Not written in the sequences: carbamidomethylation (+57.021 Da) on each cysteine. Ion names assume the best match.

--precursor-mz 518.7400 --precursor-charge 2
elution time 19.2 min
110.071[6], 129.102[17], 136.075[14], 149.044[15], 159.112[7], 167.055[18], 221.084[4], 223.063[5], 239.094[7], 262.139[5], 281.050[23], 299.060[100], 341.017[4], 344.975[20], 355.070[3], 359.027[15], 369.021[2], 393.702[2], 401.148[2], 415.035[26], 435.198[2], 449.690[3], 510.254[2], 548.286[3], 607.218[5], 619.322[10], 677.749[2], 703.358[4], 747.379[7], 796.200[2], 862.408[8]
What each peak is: 435.198 = y3+ +EMR, 548.286 = y4+ +I, 619.322 = y5+ +A, 747.379 = y7+ +GA, 862.408 = y8+ +D
Possible sequences:
1. SSDGAAIEMR	90%
Monoisotopic mass: 1035.4655 Da
Mass error: -0.1 ppm
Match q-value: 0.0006
From protein: DNA-directed RNA polymerase subunit beta (rpoB, P60281)
Protein positions: 1130-1139

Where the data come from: The analysed material came from Mycolicibacterium smegmatis. The sample: material: cells; genotype: CarD-FLAG; treatment: anhydrotetracycline induction; dose: 1 ng/mL anhydrotetracycline; time: stationary phase (24 h); medium: Middlebrook 7H9 with 0.2% glycerol and 0.05% Tween 80; extract: anti-FLAG immunoprecipitation eluate. The peptides come from proteins digested with trypsin. The fragmentation method was HCD, and the measurements were made on Orbitrap Fusion Lumos.